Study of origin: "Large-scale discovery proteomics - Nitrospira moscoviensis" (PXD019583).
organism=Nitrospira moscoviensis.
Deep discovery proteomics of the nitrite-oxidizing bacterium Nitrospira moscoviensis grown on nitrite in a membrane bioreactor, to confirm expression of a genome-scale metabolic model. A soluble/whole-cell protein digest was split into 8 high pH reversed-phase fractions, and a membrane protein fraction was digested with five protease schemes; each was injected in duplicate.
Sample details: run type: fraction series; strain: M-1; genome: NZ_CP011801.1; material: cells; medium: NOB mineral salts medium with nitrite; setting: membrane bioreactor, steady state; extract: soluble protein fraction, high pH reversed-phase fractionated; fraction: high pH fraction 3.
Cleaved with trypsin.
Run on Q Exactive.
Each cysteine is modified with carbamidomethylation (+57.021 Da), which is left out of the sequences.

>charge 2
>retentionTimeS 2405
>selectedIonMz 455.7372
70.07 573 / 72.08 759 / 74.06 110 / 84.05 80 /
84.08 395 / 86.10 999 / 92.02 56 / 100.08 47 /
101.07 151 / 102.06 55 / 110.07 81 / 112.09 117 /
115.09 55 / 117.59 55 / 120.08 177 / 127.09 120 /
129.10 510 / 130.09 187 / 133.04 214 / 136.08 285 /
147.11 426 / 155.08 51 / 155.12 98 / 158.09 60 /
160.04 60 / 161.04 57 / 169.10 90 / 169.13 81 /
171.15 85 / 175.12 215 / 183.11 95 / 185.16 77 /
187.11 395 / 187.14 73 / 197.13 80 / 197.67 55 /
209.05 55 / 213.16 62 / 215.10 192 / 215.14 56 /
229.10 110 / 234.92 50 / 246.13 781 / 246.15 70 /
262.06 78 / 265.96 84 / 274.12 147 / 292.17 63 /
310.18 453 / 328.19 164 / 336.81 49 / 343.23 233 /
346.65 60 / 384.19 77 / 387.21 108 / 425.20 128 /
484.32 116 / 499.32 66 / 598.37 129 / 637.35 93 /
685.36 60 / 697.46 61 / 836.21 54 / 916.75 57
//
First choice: CLLVDYK
Certainty: very strong, 98%
Modifications: only the fixed ones
Formula: C41H67N9O12S
Theoretical neutral mass: 909.4630 Da
Mass error: -3.4 ppm
Share of listed intensity explained: 60%
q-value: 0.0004
Taxon: Nitrospira moscoviensis
Order not shown by the fragments: C1-L2
Fragment annotation: 72.08 [V immonium], 84.08 [K-NH3 immonium], 86.10 [L/I immonium], 129.10 [y1-H2O], 130.09 [y1-NH3], 133.04 [a1], 136.08 [Y immonium], 147.11 [y1], 185.16 [internal LV-CO], 187.11 [internal VD-CO], 213.16 [internal LV], 215.10 [internal VD], 246.13 [a2], 274.12 [b2], 292.17 [y2-H2O], 310.18 [y2], 328.19 [internal LVD], 387.21 [b3], 425.20 [y3], 637.35 [y5]